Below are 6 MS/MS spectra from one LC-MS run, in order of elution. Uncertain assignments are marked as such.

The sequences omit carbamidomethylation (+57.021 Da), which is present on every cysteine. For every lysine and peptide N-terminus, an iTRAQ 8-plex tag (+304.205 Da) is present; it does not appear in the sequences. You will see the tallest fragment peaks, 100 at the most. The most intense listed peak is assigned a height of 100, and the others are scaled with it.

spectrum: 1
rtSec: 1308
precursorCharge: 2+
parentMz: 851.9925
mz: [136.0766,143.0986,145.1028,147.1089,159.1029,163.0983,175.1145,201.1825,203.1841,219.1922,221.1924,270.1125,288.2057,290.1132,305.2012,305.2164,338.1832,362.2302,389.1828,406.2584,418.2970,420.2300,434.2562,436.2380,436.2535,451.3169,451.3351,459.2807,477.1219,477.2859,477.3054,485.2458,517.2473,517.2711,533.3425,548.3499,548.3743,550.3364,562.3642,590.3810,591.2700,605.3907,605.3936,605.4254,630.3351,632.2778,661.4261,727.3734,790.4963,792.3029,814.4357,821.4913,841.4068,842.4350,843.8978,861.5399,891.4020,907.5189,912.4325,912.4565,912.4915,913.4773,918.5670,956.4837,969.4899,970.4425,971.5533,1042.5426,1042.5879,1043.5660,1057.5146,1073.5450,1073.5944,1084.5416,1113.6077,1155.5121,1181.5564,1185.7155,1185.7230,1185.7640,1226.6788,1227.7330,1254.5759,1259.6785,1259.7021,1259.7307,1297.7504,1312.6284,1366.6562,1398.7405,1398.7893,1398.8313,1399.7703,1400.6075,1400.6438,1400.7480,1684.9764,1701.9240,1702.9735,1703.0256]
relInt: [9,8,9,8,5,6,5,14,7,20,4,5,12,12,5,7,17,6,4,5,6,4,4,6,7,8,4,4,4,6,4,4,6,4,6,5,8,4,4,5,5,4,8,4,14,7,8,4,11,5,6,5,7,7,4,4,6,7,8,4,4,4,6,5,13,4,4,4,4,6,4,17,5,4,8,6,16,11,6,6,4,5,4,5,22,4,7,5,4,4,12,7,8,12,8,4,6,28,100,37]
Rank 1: unidentified
Observed mass: 1701.970 Da
A peptide near this m/z would explain some peaks: MYQGGAGPDMGAGAMDDDVPPSASSGAGPK, 4+, precursor 851.40. Ions: 451.3169 is y1 | 548.3743 is y2 | 605.3936 is y3 | 727.3734 is b3 | 907.5189 is y7 | 912.4565 is b6 | 1181.5564 is b9

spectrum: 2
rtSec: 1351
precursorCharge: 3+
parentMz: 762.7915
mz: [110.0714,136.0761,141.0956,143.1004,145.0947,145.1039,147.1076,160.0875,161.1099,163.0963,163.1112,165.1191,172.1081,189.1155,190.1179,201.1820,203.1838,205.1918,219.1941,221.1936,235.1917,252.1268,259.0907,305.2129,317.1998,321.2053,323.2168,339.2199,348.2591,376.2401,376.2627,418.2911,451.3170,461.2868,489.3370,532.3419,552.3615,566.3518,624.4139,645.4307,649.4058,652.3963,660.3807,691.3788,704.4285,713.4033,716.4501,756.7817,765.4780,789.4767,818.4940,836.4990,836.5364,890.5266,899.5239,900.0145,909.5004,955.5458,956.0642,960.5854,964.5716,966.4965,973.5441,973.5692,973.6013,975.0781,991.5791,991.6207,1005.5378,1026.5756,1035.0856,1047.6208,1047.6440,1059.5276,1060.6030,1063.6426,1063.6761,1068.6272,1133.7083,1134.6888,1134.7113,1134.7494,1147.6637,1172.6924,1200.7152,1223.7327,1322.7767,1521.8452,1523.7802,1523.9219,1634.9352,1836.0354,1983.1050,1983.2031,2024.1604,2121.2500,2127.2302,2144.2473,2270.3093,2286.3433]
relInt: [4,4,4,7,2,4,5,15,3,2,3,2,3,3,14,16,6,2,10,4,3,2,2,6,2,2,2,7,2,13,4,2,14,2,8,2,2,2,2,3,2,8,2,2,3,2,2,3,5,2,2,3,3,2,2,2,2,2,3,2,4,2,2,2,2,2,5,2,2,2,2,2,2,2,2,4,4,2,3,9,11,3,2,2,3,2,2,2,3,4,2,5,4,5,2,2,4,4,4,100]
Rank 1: unassigned
Observed mass: 2285.353 Da

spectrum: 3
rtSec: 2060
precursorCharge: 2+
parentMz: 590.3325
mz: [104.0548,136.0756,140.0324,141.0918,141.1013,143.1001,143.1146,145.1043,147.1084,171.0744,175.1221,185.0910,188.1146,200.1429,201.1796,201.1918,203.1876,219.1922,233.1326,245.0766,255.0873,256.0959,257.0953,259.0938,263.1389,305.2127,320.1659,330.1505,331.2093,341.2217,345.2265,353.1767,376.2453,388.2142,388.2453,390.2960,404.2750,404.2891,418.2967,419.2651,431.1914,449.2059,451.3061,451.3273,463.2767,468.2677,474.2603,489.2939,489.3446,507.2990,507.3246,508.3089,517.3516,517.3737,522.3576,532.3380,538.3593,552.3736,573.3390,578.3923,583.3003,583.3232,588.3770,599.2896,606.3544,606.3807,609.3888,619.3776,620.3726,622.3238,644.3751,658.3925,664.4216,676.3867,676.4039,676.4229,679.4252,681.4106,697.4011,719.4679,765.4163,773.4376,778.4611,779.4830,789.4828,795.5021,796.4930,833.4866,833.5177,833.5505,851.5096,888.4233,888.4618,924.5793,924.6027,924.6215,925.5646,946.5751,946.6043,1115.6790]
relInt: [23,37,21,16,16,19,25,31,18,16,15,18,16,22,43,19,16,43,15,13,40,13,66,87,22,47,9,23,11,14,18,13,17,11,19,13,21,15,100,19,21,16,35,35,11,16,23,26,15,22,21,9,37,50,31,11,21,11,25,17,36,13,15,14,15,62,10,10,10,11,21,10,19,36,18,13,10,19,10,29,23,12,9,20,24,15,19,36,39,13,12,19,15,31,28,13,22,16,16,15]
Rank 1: unassigned
Observed mass: 1178.650 Da

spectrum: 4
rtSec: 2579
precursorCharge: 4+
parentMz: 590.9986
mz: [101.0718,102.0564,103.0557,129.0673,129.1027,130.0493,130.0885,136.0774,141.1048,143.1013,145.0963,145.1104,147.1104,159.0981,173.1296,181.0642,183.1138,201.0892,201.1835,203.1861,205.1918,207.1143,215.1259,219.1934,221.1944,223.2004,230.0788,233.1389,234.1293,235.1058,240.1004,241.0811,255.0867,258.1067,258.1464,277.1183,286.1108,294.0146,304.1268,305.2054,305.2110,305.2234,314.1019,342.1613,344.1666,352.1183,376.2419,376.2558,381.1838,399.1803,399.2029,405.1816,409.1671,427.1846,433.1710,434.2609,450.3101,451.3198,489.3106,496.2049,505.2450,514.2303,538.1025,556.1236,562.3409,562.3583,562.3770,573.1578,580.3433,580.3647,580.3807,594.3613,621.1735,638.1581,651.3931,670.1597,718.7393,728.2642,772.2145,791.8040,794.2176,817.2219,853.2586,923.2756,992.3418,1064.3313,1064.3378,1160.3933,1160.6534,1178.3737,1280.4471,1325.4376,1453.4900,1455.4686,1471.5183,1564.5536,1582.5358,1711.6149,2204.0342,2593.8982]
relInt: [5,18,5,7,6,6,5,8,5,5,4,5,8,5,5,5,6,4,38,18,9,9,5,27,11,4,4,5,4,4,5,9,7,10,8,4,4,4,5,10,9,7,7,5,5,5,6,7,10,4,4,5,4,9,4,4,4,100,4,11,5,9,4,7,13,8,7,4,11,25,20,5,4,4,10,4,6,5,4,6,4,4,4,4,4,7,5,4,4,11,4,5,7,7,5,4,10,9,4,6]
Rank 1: none found
Observed mass: 2359.965 Da

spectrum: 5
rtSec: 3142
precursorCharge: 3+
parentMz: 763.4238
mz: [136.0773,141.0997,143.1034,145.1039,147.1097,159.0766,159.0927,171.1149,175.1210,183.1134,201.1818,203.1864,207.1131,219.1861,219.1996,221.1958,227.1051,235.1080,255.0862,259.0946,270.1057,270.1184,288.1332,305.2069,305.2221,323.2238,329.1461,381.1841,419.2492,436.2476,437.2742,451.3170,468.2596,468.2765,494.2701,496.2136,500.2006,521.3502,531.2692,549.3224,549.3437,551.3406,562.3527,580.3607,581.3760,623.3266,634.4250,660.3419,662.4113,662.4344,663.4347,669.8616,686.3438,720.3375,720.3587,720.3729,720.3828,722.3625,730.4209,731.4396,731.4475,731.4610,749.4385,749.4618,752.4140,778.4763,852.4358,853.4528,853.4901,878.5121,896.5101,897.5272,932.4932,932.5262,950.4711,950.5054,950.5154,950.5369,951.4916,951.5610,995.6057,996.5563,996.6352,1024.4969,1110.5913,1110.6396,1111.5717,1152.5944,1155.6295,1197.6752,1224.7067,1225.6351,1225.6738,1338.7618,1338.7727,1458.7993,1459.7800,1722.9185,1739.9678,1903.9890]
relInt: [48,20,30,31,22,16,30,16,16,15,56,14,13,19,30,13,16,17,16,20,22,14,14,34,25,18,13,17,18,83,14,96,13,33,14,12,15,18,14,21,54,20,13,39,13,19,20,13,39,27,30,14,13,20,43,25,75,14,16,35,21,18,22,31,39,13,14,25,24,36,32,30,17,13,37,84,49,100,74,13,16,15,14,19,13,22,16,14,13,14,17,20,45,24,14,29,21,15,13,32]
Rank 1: no peptide assigned
Observed mass: 2287.250 Da

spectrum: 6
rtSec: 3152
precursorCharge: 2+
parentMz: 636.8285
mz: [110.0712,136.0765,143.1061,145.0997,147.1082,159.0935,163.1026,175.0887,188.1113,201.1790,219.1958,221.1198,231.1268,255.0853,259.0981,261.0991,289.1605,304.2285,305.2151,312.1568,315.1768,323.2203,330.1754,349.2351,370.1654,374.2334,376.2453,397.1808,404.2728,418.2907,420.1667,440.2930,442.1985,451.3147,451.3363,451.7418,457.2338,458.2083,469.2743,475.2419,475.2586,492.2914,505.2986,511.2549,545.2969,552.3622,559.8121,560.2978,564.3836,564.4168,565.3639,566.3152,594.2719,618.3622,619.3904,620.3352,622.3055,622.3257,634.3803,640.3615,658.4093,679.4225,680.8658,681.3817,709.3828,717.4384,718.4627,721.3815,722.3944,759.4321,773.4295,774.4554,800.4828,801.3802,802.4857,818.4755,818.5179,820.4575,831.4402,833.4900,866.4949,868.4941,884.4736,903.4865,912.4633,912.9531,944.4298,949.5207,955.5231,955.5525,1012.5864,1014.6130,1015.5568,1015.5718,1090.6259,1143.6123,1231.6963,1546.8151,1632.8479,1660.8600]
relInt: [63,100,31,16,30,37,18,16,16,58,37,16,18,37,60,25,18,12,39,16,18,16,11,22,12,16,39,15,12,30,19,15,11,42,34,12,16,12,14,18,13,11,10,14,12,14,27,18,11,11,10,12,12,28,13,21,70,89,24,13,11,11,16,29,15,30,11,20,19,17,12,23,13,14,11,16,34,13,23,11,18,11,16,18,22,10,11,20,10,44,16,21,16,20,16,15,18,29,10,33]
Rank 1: unknown
Observed mass: 1271.642 Da
A peptide near this m/z would explain some peaks: ALEVTHYLEGENYVFWGGR, 4+, precursor 636.83. Ions: 289.1605 is y3 | 475.2419 is y4 | 622.3055 is y5 | 721.3815 is y6 | 955.5525 is b6 | 1231.6963 is b8 | 1546.8151 is b11

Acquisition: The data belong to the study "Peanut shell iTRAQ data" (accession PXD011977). Source species: Arachis hypogaea. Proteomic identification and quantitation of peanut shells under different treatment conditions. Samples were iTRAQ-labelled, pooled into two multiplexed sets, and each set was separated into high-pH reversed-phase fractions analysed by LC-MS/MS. Sample details: run type: fraction series; material: shell; extract: high-pH reversed-phase peptide fraction; itraq channels: mixed treatment conditions. The digestion used trypsin. Instrument | TripleTOF 5600.